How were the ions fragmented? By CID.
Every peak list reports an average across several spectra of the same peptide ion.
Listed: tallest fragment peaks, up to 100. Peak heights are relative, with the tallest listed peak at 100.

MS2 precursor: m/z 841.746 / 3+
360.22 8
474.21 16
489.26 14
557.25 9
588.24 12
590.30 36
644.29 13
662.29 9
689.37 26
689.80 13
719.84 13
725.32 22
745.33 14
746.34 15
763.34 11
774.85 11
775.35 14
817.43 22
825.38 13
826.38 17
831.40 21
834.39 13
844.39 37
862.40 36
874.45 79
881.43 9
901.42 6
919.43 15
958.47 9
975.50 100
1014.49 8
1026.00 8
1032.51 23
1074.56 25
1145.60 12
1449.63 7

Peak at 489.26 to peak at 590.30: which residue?
Between the peaks lies a gap of 101.04, matching threonine (T), for which the residue mass is 101.05.

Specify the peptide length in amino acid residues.
A total of 25 residues.

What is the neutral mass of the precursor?
2522.216 Da. Working: subtract the proton mass 1.00728 from the m/z, then multiply by 3.

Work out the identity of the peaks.
360.22  y3
474.21  b5
489.26  y4
557.25  b6-H2O
590.30  y5
662.29  b7
689.37  y6
745.33  b8-H2O
746.34  y14 2+
763.34  b8
817.43  y7
831.40  y16 2+
844.39  b9-H2O
862.40  b9
874.45  y8
901.42  b10-H2O
919.43  b10
958.47  y9-NH3
975.50  y9
1014.49  b11-H2O
1032.51  b11
1074.56  y10
1145.60  y11
1449.63  b15

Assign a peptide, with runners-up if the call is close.
SSGIETSTVGLGC(+57.02)EAVTGQVTEVNK (high, 99%)

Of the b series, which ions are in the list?
b5, b7, b8, b9, b10, b11 and b15.

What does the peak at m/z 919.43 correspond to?
The ion at m/z 919.43 is b10, corresponding to the first 10 residues (SSGIETSTVG), charge 1+.

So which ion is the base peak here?
Peak at m/z 975.50, assigned y9: the last 9 residues (TGQVTEVNK), charge 1+.